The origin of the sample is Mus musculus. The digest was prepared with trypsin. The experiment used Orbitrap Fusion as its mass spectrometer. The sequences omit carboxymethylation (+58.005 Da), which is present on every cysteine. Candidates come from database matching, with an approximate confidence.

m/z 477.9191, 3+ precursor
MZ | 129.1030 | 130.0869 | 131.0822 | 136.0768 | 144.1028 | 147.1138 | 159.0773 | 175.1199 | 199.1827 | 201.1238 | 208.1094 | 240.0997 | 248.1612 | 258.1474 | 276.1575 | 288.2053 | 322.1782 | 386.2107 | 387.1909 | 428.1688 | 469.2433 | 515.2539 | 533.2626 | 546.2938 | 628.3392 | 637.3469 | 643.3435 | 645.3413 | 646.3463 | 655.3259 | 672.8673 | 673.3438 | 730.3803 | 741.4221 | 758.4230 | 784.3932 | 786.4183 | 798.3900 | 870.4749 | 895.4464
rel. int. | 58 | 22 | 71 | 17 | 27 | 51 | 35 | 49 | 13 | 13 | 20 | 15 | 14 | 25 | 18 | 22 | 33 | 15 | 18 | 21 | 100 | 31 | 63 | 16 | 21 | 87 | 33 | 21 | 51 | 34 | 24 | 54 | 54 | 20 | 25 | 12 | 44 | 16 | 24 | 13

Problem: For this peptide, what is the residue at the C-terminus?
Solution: The residue is lysine (K).

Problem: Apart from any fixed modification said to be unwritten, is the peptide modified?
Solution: No, none.

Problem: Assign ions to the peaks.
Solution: y1-H2O (129.1030), y1-NH3 (130.0869), a2 (131.0822), y1 (147.1138), b2 (159.0773), internal SL (201.1238), y2-H2O (258.1474), y2 (276.1575), y3-H2O (386.2107), y3-NH3 (387.1909), y4-H2O (515.2539), y4 (533.2626), y5-H2O (628.3392), y11 2+ (637.3469), y5 (646.3463), b7-H2O (655.3259), y12 2+ (672.8673), y6-H2O (741.4221), a8 (758.4230), b8 (786.4183)

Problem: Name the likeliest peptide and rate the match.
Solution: SASRPSSLIEQEK
Confidence in the match: firm

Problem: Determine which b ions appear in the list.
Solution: b2 and b8.

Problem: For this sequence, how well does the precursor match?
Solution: Calc. m/z 477.9195, error -0.7 ppm.

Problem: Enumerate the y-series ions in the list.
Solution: y1, y2, y4, y5, y11 and y12.